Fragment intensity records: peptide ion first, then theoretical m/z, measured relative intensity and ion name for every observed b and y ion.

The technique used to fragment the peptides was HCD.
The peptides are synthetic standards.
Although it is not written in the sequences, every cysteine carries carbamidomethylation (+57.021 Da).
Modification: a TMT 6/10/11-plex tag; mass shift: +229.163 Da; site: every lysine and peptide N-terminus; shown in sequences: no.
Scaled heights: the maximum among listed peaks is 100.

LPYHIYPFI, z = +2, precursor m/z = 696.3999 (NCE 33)
279.17:16 [y2]; 343.25:11 [b1]; 370.72:100 [b4(2+)]; 376.22:52 [y3]; 427.26:41 [b5(2+)]; 440.31:1 [b2]; 508.79:21 [b6(2+)]; 539.29:18 [y4]
557.32:3 [b7(2+)]; 603.37:24 [b3]; 630.85:4 [b8(2+)]; 740.43:41 [b4]; 853.51:33 [b5]; 1016.58:33 [b6]

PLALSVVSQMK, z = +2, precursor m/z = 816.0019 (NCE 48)
327.22:14 [b1]; 376.28:41 [y1]; 440.31:100 [b2]; 507.32:19 [y2]; 511.34:88 [b3]; 624.43:38 [b4]; 635.37:6 [y3]; 711.46:39 [b5]
722.41:13 [y4]; 810.53:6 [b6]; 821.48:5 [y5]; 909.60:4 [b7]; 920.54:1 [y6]; 1007.58:2 [y7]

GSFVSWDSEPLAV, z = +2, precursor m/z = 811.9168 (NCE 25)
189.12:5 [y2]; 399.26:64 [y4]; 521.29:3 [b3]; 620.36:17 [b4]; 707.39:10 [b5]; 893.47:10 [b6]; 1008.50:16 [b7]; 1095.53:8 [b8]
1224.57:100 [b9]; 1434.71:3 [b11]

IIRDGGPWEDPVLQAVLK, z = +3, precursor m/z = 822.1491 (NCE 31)
343.25:17 [b1]; 364.24:40 [b4(2+)]; 376.28:47 [y1]; 489.36:32 [y2]; 548.87:9 [y8(2+)]; 588.43:22 [y3]; 627.35:7 [b9(2+)]; 659.47:29 [y4]
684.86:100 [b10(2+)]; 727.47:12 [b4]; 733.39:10 [b11(2+)]; 782.92:37 [b12(2+)]; 787.52:22 [y5]; 812.47:35 [y12(2+)]; 839.46:26 [b13(2+)]; 900.61:18 [y6]
903.49:24 [b14(2+)]; 939.01:22 [b15(2+)]; 988.54:11 [b16(2+)]; 1096.73:41 [y8]; 1368.71:10 [b10]; 1737.97:6 [y14]

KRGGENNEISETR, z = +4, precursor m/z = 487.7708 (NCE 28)
175.12:4 [y1]; 276.17:27 [y2]; 329.54:3 [b5(3+)]; 367.56:3 [b6(3+)]; 405.21:6 [y3]; 405.57:15 [b7(3+)]; 448.59:100 [b8(3+)]; 486.28:28 [b9(3+)]
492.24:66 [y4]; 515.29:6 [b10(3+)]; 550.83:5 [b6(2+)]; 558.31:17 [b11(3+)]; 605.33:30 [y5]; 607.85:13 [b7(2+)]; 672.38:54 [b8(2+)]; 728.92:6 [b9(2+)]
734.37:3 [y6]

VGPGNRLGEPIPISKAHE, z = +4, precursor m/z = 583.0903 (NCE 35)
148.06:7 [y1]; 285.12:26 [y2]; 329.24:5 [b1]; 356.16:7 [y3]; 386.26:7 [b2]; 400.73:10 [y5(2+)]; 405.74:3 [b6(2+)]; 457.27:2 [y6(2+)]
462.28:2 [b7(2+)]; 490.80:7 [b8(2+)]; 505.80:33 [y7(2+)]; 540.33:2 [b4]; 555.32:100 [b9(2+)]; 603.84:38 [b10(2+)]; 610.86:3 [y9(2+)]; 654.38:2 [b5]
658.73:26 [b15(3+)]; 660.39:74 [b11(2+)]; 682.41:45 [b16(3+)]; 708.91:2 [b12(2+)]; 713.41:5 [y4]; 765.45:3 [b13(2+)]; 800.45:17 [y5]; 913.53:3 [y6]
1010.58:10 [y7]